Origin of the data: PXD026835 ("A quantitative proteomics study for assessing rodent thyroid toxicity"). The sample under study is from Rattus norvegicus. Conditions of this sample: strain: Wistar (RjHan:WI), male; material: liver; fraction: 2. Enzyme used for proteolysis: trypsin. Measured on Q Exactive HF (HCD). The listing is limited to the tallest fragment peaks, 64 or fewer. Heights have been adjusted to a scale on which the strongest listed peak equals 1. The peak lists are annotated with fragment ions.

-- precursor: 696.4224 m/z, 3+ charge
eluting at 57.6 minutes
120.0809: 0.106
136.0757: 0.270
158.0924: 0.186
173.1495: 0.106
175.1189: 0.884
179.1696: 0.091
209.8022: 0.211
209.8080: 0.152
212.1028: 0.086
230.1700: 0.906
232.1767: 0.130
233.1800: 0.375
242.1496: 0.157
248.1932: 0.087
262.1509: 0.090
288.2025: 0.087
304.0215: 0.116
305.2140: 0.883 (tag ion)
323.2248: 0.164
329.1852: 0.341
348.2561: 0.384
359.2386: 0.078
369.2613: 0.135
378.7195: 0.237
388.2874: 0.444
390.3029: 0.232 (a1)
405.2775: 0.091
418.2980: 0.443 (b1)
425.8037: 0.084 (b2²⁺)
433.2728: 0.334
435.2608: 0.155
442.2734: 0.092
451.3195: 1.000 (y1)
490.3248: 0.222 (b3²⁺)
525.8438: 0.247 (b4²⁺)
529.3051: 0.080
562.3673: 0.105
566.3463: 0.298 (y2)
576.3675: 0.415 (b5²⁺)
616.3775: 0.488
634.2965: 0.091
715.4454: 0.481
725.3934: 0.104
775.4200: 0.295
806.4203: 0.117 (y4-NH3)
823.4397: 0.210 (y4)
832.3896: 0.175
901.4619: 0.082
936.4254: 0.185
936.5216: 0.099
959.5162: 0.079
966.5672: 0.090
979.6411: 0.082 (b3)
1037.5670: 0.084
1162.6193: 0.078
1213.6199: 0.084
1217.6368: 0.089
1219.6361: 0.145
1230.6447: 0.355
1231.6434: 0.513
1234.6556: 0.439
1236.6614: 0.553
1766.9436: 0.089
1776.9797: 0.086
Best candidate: [+304.2071]-LK[+304.2071]EATIQEDK[+304.2071], almost certain
PTMs: a TMTpro tag on the N-terminus, a TMTpro tag on K2 and a TMTpro tag on K10 | Calculated mass: 2086.2456 Da | Backbone bonds with an ion: 8 of 9 | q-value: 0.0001 | Protein match: Long-chain fatty acid transport protein 5 (Slc27a5, Q9ES38) | Organism: Rattus norvegicus